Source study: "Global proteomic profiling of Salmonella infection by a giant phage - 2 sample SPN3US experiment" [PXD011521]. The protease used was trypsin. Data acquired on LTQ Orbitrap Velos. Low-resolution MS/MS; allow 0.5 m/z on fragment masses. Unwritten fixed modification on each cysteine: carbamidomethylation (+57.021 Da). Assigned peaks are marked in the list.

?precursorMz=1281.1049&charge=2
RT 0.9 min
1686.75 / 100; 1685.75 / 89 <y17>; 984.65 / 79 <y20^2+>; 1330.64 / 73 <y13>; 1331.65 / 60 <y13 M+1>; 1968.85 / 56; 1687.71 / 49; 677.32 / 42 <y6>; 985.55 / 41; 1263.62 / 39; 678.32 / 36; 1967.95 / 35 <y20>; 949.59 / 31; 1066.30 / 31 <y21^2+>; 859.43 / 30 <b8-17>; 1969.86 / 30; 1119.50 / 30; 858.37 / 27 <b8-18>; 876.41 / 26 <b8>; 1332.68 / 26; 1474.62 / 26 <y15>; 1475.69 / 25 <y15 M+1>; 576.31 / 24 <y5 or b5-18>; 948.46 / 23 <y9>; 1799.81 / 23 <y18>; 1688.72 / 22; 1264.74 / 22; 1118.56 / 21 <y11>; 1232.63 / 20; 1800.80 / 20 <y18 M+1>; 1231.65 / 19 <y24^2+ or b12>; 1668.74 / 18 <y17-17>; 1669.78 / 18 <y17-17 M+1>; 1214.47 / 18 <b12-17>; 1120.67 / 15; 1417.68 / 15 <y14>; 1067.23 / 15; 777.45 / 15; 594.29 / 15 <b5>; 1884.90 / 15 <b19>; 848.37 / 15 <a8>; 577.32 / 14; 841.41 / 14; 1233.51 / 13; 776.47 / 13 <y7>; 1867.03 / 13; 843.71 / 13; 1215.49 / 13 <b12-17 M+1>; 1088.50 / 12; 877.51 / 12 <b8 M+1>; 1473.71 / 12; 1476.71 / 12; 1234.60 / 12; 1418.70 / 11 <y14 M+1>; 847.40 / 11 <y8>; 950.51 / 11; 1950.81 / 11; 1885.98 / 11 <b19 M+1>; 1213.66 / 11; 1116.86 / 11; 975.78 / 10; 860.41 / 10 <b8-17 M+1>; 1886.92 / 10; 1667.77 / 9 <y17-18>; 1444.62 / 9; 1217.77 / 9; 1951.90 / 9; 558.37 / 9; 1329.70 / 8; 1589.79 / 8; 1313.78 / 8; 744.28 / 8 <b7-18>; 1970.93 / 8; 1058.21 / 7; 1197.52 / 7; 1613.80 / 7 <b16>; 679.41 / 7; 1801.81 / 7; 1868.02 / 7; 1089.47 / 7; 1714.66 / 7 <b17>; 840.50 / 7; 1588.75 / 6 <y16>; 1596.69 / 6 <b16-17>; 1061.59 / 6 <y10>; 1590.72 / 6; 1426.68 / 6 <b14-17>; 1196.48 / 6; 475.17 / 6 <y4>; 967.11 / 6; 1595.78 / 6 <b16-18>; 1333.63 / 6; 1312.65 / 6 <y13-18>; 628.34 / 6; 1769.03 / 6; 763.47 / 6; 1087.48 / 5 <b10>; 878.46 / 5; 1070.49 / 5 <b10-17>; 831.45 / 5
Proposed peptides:
  VTETYPANPNGSPDGITAVTTENGR 0.99
Molecular formula: C107H169N31O42
Cleavages seen: 15 of 24
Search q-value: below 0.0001
Observed mass: 2560.195 Da
Residues the ladder does not order: V1-T4, P6-A7, P13-D14, E22-R25